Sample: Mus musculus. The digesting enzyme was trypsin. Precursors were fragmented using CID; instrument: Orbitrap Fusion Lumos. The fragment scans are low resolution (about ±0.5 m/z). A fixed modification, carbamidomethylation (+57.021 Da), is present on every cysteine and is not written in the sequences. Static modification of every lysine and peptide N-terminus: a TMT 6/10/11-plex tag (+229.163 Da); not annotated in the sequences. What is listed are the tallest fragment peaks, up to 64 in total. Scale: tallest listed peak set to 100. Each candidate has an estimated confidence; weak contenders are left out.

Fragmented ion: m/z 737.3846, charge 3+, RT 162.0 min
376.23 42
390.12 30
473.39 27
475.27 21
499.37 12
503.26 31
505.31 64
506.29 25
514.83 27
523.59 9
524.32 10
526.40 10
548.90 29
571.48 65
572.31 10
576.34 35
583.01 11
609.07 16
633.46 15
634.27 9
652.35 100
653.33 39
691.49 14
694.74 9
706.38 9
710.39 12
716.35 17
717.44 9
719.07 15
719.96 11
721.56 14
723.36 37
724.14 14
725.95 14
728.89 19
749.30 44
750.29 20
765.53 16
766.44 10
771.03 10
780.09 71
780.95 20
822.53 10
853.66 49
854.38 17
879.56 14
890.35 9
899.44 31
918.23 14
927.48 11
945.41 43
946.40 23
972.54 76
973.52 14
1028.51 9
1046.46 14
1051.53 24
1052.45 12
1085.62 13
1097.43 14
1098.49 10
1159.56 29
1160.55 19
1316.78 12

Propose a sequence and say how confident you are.
EADGM(+15.99)PVTIGDGGLFEK
Confidence in the match: 0.99
Other candidates: none in contention

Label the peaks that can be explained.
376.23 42 y1
390.12 30 ?
473.39 27 ?
475.27 21 ?
499.37 12 ?
503.26 31 ?
505.31 64 y2
506.29 25 y2 isotope
514.83 27 b8-H2O 2+
523.59 9 ?
524.32 10 ?
526.40 10 y8 2+
548.90 29 ?
571.48 65 b9-H2O 2+
572.31 10 ?
576.34 35 ?
583.01 11 y9 2+
609.07 16 b10 2+
633.46 15 y10 2+
634.27 9 ?
652.35 100 y3
653.33 39 y3 isotope
691.49 14 ?
694.74 9 b12 2+
706.38 9 ?
710.39 12 ?
716.35 17 ?
717.44 9 ?
719.07 15 ?
719.96 11 ?
721.56 14 ?
723.36 37 b13 2+
724.14 14 ?
725.95 14 ?
728.89 19 ?
749.30 44 b5
750.29 20 b5 isotope
765.53 16 y4
766.44 10 y4 isotope
771.03 10 b14-H2O 2+
780.09 71 b14 2+
780.95 20 ?
822.53 10 y5
853.66 49 b15 2+
854.38 17 ?
879.56 14 y6
890.35 9 ?
899.44 31 ?
918.23 14 ?
927.48 11 b7-H2O
945.41 43 b7
946.40 23 b7 isotope
972.54 76 ?
973.52 14 ?
1028.51 9 b8-H2O
1046.46 14 b8
1051.53 24 y8
1052.45 12 y8 isotope
1085.62 13 ?
1097.43 14 ?
1098.49 10 ?
1159.56 29 b9
1160.55 19 b9 isotope
1316.78 12 ?

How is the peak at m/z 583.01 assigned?
The ion at m/z 583.01 is y9 2+, corresponding to the last 9 residues (IGDGGLFEK), charge 2+.

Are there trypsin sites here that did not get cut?
Count: 0.